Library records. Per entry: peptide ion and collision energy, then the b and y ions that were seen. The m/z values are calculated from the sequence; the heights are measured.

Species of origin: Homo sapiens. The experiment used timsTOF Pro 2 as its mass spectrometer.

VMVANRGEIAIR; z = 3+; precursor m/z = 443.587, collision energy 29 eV
231.116 60 b2
301.187 54 y5++
472.324 52 y4
500.288 95 y9++
549.823 80 y10++
601.367 45 y5
615.343 100 y11++
658.388 92 y6

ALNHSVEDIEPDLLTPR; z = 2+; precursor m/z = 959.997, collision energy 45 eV
486.303 100 y4
523.262 99 b5
599.388 97 y5
622.331 33 b6
751.373 53 b7
811.467 62 y7
866.400 39 b8
940.510 67 y8
979.484 59 b9
1168.621 34 y10

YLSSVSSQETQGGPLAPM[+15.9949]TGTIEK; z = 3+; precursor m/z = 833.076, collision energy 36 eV
276.155 3 y2
277.155 9 b2
364.187 6 b3
389.239 1 y3
398.199 1 y7++
446.726 34 y8++
451.219 5 b4
482.244 5 y9++
490.287 4 y4
538.786 4 y10++
547.309 4 y5
550.287 18 b5
587.313 22 y11++
615.824 10 y12++
637.319 9 b6
644.334 11 y13++
648.356 8 y6
708.364 4 y14++
724.351 6 b7
758.887 8 y15++
795.392 8 y7
823.409 2 y16++
852.410 4 b8
887.438 3 y17++
892.444 100 y8
930.954 5 y18++
963.482 27 y9
974.470 9 y19++
981.452 6 b9
1024.004 5 y20++
1067.520 2 y21++
1076.566 3 y10
1082.500 5 b10
1111.036 1 y22++
1167.578 1 y23++
1173.618 9 y11
1210.559 3 b11
1230.640 2 y12
1267.580 3 b12
1287.661 7 y13
1324.602 4 b13
1415.720 2 y14
1421.654 1 b14
1516.768 1 y15
1534.738 1 b15
1605.776 2 b16
1645.810 2 y16

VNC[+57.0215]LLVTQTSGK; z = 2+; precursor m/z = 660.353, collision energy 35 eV
291.166 54 y3
374.149 51 b3
392.214 42 y4
487.233 56 b4
520.273 55 y5
600.317 43 b5
621.320 45 y6
720.389 47 y7
800.433 48 b7
833.473 56 y8
946.557 100 y9
1106.587 67 y10
1220.630 9 y11